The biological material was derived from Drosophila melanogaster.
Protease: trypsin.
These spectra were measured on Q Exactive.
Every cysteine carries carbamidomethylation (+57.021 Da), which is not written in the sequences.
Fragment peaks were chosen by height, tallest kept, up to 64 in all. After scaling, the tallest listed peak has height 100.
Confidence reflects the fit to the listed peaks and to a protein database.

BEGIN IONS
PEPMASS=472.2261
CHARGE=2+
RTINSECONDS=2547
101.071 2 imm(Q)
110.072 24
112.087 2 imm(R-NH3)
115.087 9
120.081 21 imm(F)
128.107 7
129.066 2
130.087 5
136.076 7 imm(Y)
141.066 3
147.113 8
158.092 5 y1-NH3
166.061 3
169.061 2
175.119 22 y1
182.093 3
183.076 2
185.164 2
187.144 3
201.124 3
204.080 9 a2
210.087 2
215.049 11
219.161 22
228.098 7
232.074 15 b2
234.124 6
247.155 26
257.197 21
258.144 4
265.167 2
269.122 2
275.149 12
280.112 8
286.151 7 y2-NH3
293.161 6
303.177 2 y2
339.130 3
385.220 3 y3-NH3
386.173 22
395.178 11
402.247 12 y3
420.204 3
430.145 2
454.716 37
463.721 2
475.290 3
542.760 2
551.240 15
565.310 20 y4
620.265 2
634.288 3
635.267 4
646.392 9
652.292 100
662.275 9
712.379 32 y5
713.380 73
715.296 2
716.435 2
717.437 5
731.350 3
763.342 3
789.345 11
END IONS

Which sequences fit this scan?
1) ACFYVQR	99%